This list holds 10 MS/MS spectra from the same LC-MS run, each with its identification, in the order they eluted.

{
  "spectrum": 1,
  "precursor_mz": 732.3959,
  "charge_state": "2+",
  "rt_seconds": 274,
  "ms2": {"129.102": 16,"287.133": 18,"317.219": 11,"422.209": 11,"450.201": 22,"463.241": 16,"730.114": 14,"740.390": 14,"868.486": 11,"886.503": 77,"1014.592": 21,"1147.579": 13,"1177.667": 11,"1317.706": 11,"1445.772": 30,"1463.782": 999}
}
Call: ASQYKPTKQDAVK
Probability: 0.90
Calculated mass: 1462.7780 Da; Bonds covered: 4 of 12; Neutral mass: 1462.777 Da
Annotated peaks:
  1463.78 parent
  886.50 y8
  450.20 b4
  1014.59 y9
  287.13 b3
  129.10 y1-18
  1147.58 b10
  1177.67 y10
  317.22 y3
  868.49 y8-18

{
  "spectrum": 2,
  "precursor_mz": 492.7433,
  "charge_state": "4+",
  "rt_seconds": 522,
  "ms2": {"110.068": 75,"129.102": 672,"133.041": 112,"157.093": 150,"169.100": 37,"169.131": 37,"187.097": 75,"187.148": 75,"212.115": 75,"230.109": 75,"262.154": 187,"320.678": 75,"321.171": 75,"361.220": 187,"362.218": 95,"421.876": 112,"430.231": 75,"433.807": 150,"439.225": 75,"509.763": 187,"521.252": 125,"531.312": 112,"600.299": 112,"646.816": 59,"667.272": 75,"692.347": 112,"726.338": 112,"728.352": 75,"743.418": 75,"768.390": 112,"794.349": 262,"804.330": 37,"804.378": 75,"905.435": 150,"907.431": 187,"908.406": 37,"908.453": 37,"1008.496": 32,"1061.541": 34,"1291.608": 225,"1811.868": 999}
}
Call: GVPFRETHHISGEC[Carbamidomethyl]VSR
Probability: 0.90
Calculated mass: 1966.9432 Da; Bonds covered: 6 of 16; Neutral mass: 1966.944 Da
Annotated peaks:
  1811.87 y15
  129.10 a2
  794.35 y7
  262.15 y2
  361.22 y3
  907.43 y8
  521.25 y4
  804.38 b14^2
  1061.54 b9

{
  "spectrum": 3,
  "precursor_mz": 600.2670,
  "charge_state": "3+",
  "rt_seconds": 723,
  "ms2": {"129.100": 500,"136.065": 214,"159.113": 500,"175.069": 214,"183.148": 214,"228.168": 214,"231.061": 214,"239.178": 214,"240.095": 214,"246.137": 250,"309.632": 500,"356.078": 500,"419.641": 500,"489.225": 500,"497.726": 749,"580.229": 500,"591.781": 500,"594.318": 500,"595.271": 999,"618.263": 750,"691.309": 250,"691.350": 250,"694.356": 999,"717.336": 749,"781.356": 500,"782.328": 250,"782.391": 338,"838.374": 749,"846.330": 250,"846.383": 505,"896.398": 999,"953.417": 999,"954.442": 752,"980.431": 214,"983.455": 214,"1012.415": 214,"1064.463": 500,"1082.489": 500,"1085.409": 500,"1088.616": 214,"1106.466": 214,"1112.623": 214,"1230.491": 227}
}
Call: RM[Oxidation]GQEVEGDSVGDEFK
Probability: 0.90
Calculated mass: 1797.7839 Da; Bonds covered: 6 of 15; Neutral mass: 1797.779 Da
Annotated peaks:
  595.27 y5
  896.40 y8
  953.42 y9
  618.26 b5
  717.34 b6
  846.38 b7
  309.63 b5^2
  489.23 b4
  1064.46 y10-18

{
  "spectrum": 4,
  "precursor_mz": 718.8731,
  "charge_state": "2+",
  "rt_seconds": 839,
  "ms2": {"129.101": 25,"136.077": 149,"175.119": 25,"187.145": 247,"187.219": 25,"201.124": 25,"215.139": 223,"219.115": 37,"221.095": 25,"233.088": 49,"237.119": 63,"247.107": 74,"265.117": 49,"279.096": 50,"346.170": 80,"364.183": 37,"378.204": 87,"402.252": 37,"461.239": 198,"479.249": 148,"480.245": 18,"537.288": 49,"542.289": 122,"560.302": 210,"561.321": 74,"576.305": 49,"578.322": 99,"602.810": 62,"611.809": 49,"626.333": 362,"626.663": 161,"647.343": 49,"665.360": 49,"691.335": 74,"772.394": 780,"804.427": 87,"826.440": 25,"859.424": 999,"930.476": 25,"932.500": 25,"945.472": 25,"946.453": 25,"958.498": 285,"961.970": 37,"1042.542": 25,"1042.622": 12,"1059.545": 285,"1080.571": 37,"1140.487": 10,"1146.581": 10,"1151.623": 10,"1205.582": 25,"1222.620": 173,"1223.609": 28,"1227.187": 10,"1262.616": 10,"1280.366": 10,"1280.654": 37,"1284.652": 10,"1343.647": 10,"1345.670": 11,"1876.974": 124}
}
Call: TIYTVSPGSEQVR
Probability: 0.99
Calculated mass: 1435.7307 Da; Bonds covered: 7 of 12; Neutral mass: 1435.732 Da
Annotated peaks:
  859.42 y8
  772.39 y7
  958.50 y9
  1059.55 y10
  187.15 a2
  215.14 b2
  560.30 b5-18
  461.24 b4-18
  1222.62 y11
  136.08 imm Y
  479.25 b4
  578.32 b5
  378.20 b3
  247.11 internal-YT-18
  602.81 y11-18^2
  265.12 internal-YT
  611.81 y11^2
  665.36 b6
  647.34 b6-18
  402.25 y3
  175.12 y1
  201.12 internal-TV
  1205.58 y11-17
  1262.62 b12

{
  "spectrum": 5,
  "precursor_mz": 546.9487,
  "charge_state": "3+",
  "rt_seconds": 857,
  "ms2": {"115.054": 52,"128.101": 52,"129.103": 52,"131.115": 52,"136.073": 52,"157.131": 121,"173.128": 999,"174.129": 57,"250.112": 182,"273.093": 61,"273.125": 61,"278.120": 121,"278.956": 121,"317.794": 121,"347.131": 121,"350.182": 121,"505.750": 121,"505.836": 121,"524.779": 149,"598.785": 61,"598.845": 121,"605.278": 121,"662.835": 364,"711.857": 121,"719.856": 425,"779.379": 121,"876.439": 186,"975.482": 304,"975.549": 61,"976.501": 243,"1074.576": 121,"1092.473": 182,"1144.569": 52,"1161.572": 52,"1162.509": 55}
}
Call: SINYSVVGDDNISKK
Probability: 0.90
Calculated mass: 1637.8261 Da; Bonds covered: 4 of 14; Neutral mass: 1637.824 Da
Annotated peaks:
  173.13 a2
  719.86 y13^2
  662.84 y12^2
  876.44 y8
  1074.58 y10
  174.13 a2 M+1
  129.10 y1-18
  136.07 imm Y
  1144.57 y11-17

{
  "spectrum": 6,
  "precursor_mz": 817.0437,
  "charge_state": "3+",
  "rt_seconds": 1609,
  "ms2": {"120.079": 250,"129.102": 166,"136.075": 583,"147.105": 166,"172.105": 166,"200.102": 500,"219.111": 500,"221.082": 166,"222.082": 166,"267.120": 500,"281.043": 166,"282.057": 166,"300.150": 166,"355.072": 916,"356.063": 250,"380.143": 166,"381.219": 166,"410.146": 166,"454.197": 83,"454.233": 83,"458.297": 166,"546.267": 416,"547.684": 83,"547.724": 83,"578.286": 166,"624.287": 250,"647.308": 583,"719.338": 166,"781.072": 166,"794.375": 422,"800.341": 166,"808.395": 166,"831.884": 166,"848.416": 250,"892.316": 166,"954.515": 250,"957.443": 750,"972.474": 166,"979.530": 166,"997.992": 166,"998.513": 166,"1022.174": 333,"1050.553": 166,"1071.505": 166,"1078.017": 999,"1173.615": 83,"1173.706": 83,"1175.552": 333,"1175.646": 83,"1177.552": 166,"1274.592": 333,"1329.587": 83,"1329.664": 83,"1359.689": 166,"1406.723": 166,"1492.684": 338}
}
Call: YMDTYLKPYPGYYFTGDGAAR
Probability: 0.90
Calculated mass: 2448.1096 Da; Bonds covered: 10 of 20; Neutral mass: 2448.109 Da
Annotated peaks:
  1078.02 y19^2
  957.44 y9
  136.08 imm Y
  647.31 y7
  200.10 internal-GAA
  267.12 a2
  794.38 y8
  546.27 y6
  1492.68 b12
  1175.55 b9
  1274.59 y12
  120.08 imm F
  410.15 b3
  719.34 y13^2
  831.88 y15^2
  1177.55 y11

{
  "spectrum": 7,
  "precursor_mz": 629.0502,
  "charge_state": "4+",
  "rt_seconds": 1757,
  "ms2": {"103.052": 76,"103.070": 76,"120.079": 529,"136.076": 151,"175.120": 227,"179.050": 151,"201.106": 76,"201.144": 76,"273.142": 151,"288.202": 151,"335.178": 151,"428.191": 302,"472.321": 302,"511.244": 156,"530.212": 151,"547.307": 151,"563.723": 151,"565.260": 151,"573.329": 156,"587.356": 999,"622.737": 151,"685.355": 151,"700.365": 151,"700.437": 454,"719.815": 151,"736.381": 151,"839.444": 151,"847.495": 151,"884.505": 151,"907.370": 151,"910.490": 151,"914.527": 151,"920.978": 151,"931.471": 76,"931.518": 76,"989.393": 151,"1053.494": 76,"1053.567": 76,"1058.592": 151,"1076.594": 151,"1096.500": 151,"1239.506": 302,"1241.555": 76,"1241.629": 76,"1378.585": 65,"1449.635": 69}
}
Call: YSDGFM[Oxidation]IHSGQPTNDFIDIAIR
Probability: 0.90
Calculated mass: 2512.1693 Da; Bonds covered: 8 of 21; Neutral mass: 2512.172 Da
Annotated peaks:
  587.36 y5
  120.08 imm F
  700.44 y6
  472.32 y4
  1239.51 b11
  175.12 y1
  136.08 imm Y
  288.20 y2
  847.50 y7
  907.37 b16^2
  1076.59 y9

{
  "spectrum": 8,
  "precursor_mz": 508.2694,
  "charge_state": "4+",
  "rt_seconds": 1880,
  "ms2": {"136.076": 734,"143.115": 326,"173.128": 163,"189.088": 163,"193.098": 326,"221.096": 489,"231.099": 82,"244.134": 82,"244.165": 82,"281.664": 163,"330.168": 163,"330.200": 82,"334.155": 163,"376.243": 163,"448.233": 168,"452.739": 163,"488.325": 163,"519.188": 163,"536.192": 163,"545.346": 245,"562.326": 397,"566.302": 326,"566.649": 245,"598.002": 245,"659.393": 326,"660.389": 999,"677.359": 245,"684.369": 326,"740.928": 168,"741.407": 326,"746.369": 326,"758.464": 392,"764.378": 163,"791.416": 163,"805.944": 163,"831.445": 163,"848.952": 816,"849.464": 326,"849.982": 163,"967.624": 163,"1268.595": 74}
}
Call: YGLSEIVNHLLNDGETKK
Probability: 0.90
Calculated mass: 2029.0480 Da; Bonds covered: 6 of 17; Neutral mass: 2029.048 Da
Annotated peaks:
  848.95 y15^2
  136.08 imm Y
  221.10 b2
  562.33 y5
  193.10 a2
  566.30 y15^3
  684.37 y12^2
  677.36 y6
  281.66 y5^2
  330.17 y6-18^2
  452.74 y8^2

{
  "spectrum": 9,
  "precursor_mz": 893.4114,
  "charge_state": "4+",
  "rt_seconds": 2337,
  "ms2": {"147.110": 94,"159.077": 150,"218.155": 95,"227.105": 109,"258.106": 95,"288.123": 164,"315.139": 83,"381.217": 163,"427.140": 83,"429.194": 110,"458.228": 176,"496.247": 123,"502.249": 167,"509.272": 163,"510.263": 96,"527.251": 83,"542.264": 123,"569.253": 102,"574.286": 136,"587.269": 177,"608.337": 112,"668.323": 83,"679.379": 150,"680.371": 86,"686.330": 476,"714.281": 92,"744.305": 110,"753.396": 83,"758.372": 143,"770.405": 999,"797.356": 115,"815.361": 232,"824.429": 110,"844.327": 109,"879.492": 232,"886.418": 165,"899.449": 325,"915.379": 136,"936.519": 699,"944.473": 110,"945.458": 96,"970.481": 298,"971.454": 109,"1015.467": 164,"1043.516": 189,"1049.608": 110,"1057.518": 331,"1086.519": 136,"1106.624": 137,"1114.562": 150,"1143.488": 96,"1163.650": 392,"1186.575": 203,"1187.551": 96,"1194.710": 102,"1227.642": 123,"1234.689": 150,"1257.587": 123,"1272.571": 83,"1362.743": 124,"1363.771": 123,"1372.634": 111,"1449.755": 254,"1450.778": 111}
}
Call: SAADLEVEAEAEGAADAVAGLEEDAESAEPVDNTPK
Probability: 0.90
Calculated mass: 3569.6017 Da; Bonds covered: 16 of 35; Neutral mass: 3569.616 Da
Annotated peaks:
  770.41 y7
  686.33 b7
  1057.52 y10
  899.45 y8
  970.48 y9
  1186.58 y11
  587.27 b6
  458.23 b5
  886.42 b9
  1015.47 b10
  159.08 b2
  574.29 y5
  1257.59 y12
  797.36 b8-18
  1372.63 y13
  569.25 b6-18
  147.11 y1
  527.25 internal-PVDNT
  668.32 b7-18
  1272.57 b13

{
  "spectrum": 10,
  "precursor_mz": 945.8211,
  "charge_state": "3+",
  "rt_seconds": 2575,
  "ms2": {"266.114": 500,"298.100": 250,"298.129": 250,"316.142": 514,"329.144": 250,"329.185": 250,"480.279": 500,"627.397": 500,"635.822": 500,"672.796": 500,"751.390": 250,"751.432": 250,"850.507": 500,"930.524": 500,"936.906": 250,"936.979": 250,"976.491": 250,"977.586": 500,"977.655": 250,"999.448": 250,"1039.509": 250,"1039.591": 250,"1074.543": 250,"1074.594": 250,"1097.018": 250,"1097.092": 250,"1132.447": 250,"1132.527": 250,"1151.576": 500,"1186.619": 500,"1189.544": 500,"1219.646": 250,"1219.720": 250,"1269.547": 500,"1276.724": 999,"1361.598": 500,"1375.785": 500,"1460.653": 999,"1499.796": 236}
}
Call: FDINNPDHFNFVVGGANLLASIYGLK
Probability: 0.90
Calculated mass: 2834.4392 Da; Bonds covered: 7 of 25; Neutral mass: 2834.441 Da
Annotated peaks:
  1276.72 y13
  1460.65 b12
  480.28 y4
  672.80 b11-17^2
  977.59 y9
  1361.60 b11
  1375.79 y14
  751.43 y7
  1219.72 y12

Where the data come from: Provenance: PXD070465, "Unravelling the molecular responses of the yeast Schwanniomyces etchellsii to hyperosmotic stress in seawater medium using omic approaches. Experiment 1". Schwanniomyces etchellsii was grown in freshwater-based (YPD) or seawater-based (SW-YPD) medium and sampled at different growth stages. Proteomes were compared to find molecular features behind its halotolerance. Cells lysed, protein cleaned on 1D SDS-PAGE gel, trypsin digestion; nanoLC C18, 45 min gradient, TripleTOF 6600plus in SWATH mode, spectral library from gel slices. Sample conditions: organism: Schwanniomyces etchellsii; strain: CECT 11406; material: yeast cells. Enzyme used for proteolysis: trypsin. Instrument used: TripleTOF 6600+.